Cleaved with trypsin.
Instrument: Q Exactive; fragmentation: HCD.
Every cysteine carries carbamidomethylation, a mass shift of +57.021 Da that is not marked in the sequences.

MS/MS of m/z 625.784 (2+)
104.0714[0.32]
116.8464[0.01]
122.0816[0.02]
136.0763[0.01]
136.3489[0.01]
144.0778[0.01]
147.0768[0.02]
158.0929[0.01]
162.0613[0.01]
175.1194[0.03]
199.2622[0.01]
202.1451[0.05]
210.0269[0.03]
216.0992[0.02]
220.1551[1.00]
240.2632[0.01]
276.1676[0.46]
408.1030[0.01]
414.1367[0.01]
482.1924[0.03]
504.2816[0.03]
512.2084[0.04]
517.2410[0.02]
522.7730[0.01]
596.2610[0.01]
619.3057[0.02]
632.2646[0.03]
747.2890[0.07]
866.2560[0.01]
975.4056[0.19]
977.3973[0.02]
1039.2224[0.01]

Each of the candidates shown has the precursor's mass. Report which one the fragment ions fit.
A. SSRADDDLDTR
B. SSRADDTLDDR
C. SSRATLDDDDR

Best fit: A
Count of matched b and y ions: 8 for A, 4 for B and 1 for C.

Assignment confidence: confident, 99%
Assigned peaks: 147.0768 [a2]; 158.0929 [y1-NH3]; 175.1194 [y1]; 276.1676 [y2]; 504.2816 [y4]; 517.2410 [b5]; 619.3057 [y5]; 632.2646 [b6]; 747.2890 [b7]; 975.4056 [b9]